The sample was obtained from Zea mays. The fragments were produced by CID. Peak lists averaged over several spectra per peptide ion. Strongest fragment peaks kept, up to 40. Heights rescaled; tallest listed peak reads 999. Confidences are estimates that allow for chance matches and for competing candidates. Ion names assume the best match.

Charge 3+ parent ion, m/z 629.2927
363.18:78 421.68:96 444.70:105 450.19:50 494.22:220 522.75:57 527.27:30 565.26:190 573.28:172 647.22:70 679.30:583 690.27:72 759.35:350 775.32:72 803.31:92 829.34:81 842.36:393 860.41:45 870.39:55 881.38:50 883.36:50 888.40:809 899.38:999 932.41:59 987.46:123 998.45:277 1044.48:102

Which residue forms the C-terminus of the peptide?
K, that is, lysine.

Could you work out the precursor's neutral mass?
1884.856 Da [(m/z − 1.00728) × 3].

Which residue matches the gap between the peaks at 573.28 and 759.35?
Here the gap is 186.07, a match for tryptophan (W) with its residue mass of 186.08.

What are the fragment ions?
* 363.18 = y3 +TDK
* 494.22 = y4 +M
* 565.26 = y5 +A
* 679.30 = y6 +N
* 842.36 = y7 +Y
* 421.68 = y7^2
* 899.38 = y8 +G
* 450.19 = y8^2
* 998.45 = y9 +V
* 573.28 = b5
* 759.35 = b6 +W
* 888.40 = b7 +E
* 444.70 = b7^2
* 987.46 = b8 +V
* 1044.48 = b9 +G
* 522.75 = b9^2
* 881.38 = y8-H2O
* 860.41 = a7

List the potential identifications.
IKESDWEVGYNAMTDK (99%)

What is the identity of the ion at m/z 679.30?
That peak, m/z 679.30, is y6: the last 6 residues (NAMTDK), charge 1+.

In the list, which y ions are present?
y3, y4, y5, y6, y7, y8 and y9.